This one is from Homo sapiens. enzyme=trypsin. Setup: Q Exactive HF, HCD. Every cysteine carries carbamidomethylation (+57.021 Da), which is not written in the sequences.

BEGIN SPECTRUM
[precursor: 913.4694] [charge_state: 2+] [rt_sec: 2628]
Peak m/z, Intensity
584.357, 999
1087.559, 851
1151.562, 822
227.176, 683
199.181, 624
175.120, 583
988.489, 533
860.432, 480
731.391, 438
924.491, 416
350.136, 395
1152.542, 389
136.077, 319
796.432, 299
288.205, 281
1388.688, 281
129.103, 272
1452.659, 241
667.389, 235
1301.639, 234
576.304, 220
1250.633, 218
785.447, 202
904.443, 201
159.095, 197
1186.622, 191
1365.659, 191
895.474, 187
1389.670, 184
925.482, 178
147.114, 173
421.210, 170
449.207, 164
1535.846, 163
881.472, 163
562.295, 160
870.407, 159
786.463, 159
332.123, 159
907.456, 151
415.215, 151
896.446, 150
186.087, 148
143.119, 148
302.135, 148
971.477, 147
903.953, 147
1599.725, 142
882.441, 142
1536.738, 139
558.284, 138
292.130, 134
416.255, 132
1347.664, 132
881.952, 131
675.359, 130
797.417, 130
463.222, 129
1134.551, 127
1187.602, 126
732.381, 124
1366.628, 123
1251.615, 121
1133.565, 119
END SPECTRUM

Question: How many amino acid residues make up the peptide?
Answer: Its length is 15 residues.

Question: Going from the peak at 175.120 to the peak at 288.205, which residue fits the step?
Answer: Difference 113.085, in line with leucine or isoleucine (L/I) (residue mass 113.084).

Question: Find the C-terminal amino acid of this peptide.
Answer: Arginine, i.e. R.

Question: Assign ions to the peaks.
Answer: 175.120 is y1+ +R | 288.205 is y2+ +L | 416.255 is y3+ +Q | 584.357 is y5+ +PA | 731.391 is y6+ +M[Oxidation] | 860.432 is y7+ +E | 988.489 is y8+ +Q | 1151.562 is y9+ +Y | 1250.633 is y10+ +V | 1365.659 is y11+ +D | 1452.659 is y12+ +S | 1599.725 is y13+ +F | 227.176 is b2+ +LL | 576.304 is b5+ +FSD | 675.359 is b6+ +V | 667.389 is y6-CH4SO+ | 796.432 is y7-CH4SO+ | 924.491 is y8-CH4SO+ | 971.477 is y8-NH3+ | 1087.559 is y9-CH4SO+ | 1186.622 is y10-CH4SO+ | 1388.688 is y12-CH4SO+ | 558.284 is b5-H2O+ | 199.181 is a2+ | 904.443 is p-H2O++ | 292.130 is internal YQ | 302.135 is internal SDV | 332.123 is internal FSD-H2O | 350.136 is internal FSD | 449.207 is internal FSDV | 463.222 is internal LFSD | 136.077 is imm Y

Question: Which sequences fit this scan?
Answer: LLFSDVYQEM[Oxidation]PAQLR [99%]